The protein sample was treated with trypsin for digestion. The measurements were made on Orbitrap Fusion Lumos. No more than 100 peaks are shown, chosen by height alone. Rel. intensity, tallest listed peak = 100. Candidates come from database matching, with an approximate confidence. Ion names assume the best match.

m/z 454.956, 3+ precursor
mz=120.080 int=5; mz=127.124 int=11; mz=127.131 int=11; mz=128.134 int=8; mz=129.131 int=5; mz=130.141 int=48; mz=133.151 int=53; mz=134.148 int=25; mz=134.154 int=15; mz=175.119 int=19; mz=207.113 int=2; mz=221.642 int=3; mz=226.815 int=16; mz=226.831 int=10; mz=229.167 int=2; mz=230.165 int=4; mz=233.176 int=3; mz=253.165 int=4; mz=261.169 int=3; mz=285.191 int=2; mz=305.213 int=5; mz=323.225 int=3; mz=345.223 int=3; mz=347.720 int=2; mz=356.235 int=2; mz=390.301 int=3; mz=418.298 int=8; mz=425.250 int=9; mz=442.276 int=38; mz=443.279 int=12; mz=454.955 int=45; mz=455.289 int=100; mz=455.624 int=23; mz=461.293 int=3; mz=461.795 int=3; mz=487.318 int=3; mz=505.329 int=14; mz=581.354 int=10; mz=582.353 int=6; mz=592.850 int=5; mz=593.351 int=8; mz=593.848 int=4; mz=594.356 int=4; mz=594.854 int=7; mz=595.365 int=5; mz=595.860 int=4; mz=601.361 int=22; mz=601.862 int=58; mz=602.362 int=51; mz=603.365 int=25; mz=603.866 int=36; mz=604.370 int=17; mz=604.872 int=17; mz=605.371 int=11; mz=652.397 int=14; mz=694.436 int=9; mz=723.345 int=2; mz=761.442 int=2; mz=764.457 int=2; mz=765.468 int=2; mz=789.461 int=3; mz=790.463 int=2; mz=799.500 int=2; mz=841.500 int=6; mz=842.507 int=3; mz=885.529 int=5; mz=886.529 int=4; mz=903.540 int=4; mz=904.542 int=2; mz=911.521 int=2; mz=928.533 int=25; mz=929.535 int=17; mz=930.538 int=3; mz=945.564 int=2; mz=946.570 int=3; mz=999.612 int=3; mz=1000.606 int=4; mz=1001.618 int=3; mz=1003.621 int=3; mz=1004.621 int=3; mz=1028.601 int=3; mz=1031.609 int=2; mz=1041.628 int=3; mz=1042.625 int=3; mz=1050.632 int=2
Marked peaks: y1 (175.119); y3 (345.223); y4 (442.276); y4++ (221.642); y6++ (356.235); y8 (945.564); b1 (418.298); b2 (505.329); b3 (652.397); b5++ (461.293); y4-NH3 (425.250); y5-NH3 (581.354); y6-NH3 (694.436); y6-NH3++ (347.720); y7-NH3 (841.500); y8-NH3 (928.533); b2-H2O (487.318); a1 (390.301); precursor+++ (454.955); imm F (120.080); intact tag (305.213); tag reporter (127.124); tag reporter (127.131); tag reporter (128.134); tag reporter (129.131); tag reporter (130.141); tag reporter (133.151); tag reporter (134.148); tag reporter (134.154); y4 isotope (443.279); b5++ isotope (461.795); y5-NH3 isotope (582.353); y7-NH3 isotope (842.507); y8-NH3 isotope (929.535); y8-NH3 2nd isotope (930.538)
Best hit: (+304.21)-LSFIRPGLR [very high]
PTMs: a TMTpro tag on the N-terminus
Molecular formula: C57[13C]7H108N16[15N]2O14
Backbone bonds with an ion: 6 of 8
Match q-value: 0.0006
Precursor neutral mass: 1361.846 Da
Stretches of unproven order: I4-R5, G7-L8